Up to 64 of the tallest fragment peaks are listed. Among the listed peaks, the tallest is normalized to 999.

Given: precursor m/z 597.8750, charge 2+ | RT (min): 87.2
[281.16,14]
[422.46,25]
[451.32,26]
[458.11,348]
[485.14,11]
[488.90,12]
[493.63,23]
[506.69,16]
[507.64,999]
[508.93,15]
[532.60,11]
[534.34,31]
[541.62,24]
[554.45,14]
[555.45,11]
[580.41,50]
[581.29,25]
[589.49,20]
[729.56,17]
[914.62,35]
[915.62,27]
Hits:
1) [TMTpro]-LVLVNAVY (70%)
2) another sequence or form (30%)
Observed mass: 1193.735 Da
Peak annotations: 281.16 is y2, 729.56 is b4, 914.62 is b6

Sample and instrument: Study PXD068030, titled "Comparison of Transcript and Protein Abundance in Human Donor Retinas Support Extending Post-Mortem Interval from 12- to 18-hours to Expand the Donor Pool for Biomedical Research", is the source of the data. Organism of origin: Homo sapiens. The proteins underwent trypsin digestion. Fragmentation by CID; spectra measured on Orbitrap Eclipse. The fragment scans are low resolution (about ±0.5 m/z).